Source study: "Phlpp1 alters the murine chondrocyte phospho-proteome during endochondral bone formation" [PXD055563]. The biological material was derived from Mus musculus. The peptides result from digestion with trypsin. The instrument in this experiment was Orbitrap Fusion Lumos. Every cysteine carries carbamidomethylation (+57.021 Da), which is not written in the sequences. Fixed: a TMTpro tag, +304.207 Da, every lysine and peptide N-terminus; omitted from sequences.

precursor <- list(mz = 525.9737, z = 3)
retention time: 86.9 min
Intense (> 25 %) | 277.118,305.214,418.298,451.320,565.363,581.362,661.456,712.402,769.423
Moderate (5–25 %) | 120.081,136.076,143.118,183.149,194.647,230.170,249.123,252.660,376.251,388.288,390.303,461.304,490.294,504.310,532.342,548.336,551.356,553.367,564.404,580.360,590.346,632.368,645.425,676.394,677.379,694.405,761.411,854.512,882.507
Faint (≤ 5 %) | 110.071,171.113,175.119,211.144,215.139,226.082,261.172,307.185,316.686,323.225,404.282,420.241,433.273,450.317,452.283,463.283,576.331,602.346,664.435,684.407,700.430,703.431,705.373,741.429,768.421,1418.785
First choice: LYMGLENK
ID confidence: 99%
Other possibilities: n/a
Chemical formula: C59[13C]14H120N12[15N]4O19S
Share of listed intensity explained: 59%
Bond coverage: 7 of 7
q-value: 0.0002
From protein: N-lysine methyltransferase SMYD2 (Smyd2, Q8R5A0)
Precursor neutral mass: 1574.899 Da
Stretches of unproven order: none
Ion assignments: 769.42 b4; 581.36 b2; 451.32 y1; 418.30 b1; 565.36 y2; 305.21 cleaved tag; 712.40 b3; 694.41 y3; 390.30 a1; 136.08 imm. Y; 882.51 b5; 548.34 y2-NH3; 676.39 y3-H2O; 143.12 int. GL-CO; 854.51 a5; 553.37 a2; 677.38 y3-NH3; 684.41 a3; 171.11 int. GL; 741.43 a4